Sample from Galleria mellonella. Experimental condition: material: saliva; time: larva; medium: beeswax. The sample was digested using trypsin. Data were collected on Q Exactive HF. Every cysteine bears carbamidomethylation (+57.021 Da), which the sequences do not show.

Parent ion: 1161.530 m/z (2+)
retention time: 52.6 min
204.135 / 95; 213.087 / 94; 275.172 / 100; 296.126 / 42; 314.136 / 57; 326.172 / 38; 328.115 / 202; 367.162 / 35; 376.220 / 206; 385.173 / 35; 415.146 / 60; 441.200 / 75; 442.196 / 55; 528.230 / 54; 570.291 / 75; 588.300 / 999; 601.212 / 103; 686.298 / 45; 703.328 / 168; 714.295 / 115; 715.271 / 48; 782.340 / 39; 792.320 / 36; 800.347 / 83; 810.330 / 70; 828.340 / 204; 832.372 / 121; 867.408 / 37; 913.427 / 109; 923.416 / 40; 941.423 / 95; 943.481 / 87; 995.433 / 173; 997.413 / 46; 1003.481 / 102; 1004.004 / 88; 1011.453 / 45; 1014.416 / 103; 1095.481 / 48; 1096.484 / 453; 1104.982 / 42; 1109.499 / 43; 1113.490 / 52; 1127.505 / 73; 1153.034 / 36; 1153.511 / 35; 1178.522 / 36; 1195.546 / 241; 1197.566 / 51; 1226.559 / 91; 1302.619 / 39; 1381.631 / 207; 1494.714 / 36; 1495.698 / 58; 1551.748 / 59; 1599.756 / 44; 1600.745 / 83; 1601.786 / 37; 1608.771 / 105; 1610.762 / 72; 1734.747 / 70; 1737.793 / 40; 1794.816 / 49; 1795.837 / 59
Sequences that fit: {"LPDDSGEGGLWVTYEDPDTAGK": "99%"}
Modifications: none | Calculated monoisotopic mass: 2321.0336 Da | Explained intensity: 80% | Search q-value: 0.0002 | Residues whose order the peaks leave open: P2-D3, P17-D18, G21-K22
Peak annotations: 204.135 is y2 | 213.087 is int PD | 275.172 is y3 | 296.126 is int PDT-H2O | 314.136 is int PDT | 326.172 is b3 | 328.115 is int PDD | 376.220 is y4 | 385.173 is int PDTA | 415.146 is int PDDS | 441.200 is b4 | 442.196 is int PDTAG | 528.230 is b5 | 570.291 is y6-H2O | 588.300 is y6 | 601.212 is int PDDSGE | 686.298 is y7-NH3 | 703.328 is y7 | 714.295 is b7 | 800.347 is a9 | 810.330 is b9-H2O | 828.340 is b9 | 832.372 is y8 | 913.427 is a10 | 923.416 is b10-H2O | 941.423 is b10 | 995.433 is y9 | 1096.484 is y10 | 1104.982 is y21(2+) | 1109.499 is b11-H2O | 1127.505 is b11 | 1178.522 is y11-NH3 | 1195.546 is y11 | 1226.559 is b12 | 1381.631 is y12 | 1494.714 is y13 | 1551.748 is y14 | 1608.771 is y15 | 1734.747 is b16 | 1737.793 is y16 | 1794.816 is y17